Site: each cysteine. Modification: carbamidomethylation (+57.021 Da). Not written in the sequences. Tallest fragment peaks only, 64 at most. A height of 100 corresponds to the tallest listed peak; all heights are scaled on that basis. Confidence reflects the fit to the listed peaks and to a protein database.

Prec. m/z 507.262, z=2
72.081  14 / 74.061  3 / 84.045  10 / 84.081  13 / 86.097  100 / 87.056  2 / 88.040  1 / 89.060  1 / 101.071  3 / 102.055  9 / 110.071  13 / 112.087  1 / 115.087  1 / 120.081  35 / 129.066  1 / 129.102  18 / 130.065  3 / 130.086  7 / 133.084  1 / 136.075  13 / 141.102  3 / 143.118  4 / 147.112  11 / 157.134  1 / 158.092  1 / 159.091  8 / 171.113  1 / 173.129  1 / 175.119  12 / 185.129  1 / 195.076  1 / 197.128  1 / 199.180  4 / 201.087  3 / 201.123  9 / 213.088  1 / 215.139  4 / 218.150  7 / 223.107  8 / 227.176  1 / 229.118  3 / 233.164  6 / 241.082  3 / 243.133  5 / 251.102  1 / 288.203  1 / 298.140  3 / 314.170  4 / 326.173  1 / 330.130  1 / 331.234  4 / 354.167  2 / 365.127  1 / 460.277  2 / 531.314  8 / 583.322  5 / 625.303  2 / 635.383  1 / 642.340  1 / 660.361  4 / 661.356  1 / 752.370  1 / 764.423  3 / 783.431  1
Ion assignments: 147.112 -> y1 +K, 218.150 -> y2 +A, 331.234 -> y3 +L, 460.277 -> y4 +E, 531.314 -> y5 +A, 660.361 -> y6 +E, 241.082 -> b2 +(pyro)-QE, 354.167 -> b3 +L, 129.102 -> y1-H2O, 130.086 -> y1-NH3, 201.123 -> y2-NH3, 642.340 -> y6-H2O, 84.045 -> a1, 213.088 -> a2, 326.173 -> a3, 157.134 -> LA-CO internal, 185.129 -> LA internal, 201.087 -> EA internal, 215.139 -> EL-CO internal, 243.133 -> EL internal, 314.170 -> LEA internal, 330.130 -> EAE internal, 84.081 -> Imm-K-NH3, 86.097 -> Imm-L/I, 101.071 -> Imm-Q, 102.055 -> Imm-E
Candidates:
  (pyro)-QELEAELAK (99%)
Formula: C44H72N10O17; Intensity explained: 58%; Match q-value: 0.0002; Taxon: Homo sapiens; Measured neutral mass: 1012.509 Da

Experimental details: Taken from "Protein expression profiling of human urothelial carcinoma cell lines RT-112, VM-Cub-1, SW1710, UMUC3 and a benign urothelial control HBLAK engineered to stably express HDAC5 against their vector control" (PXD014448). Sampled organism(s): Homo sapiens. Digestion of the proteins employed trypsin. Peptides were fragmented with HCD and the spectra were recorded on Q Exactive.